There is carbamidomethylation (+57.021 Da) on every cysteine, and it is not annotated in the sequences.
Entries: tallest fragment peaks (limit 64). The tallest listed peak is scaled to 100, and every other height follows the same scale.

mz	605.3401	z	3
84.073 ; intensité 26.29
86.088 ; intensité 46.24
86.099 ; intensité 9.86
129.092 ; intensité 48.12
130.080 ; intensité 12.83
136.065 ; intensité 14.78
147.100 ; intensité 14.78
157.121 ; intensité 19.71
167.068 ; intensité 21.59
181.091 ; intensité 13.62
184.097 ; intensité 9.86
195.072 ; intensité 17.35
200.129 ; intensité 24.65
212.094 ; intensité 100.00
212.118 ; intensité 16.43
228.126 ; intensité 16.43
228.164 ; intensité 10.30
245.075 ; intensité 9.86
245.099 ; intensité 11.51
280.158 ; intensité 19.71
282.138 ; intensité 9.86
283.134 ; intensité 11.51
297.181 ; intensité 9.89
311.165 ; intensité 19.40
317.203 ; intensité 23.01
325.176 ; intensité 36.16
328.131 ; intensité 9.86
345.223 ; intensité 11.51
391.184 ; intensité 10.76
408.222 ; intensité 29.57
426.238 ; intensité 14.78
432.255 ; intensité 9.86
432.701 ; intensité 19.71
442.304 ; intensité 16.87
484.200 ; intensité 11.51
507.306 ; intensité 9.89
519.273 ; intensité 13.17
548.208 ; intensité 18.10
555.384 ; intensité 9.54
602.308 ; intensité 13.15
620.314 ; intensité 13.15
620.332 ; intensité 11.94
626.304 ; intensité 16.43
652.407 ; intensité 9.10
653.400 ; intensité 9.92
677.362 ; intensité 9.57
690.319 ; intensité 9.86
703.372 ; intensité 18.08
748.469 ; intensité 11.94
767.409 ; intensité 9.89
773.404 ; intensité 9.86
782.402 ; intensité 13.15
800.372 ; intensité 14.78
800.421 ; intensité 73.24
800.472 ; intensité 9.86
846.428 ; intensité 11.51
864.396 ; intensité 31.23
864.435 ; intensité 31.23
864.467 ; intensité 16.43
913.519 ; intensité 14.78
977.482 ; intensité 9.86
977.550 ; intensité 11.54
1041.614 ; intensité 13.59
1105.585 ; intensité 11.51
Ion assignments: 519.273 = y5 | 620.332 = y6 | 864.396 = y8 | 432.701 = y8++ | 977.482 = y9 | 1105.585 = y10 | 602.308 = y6-H2O | 86.099 = immonium L/I
Rank 1: IAPNITVKIPM(ox)TSDGLK, probability 0.90
PTMs: oxidation on M11
Elemental formula: C80H140N20O25S
Monoisotopic mass: 1813.0019 Da
Cleavages seen: 5 of 16
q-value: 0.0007
Protein: Transaldolase (tal, P19669)
Position in protein: 77-93
Residues whose order the peaks leave open: I1-V7, P10-M11, S13-K17

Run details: Taxon: Bacillus subtilis. The sample: extract: phosphopeptide enrichment. The digesting enzyme was trypsin. Spectra were acquired on TripleTOF 5600.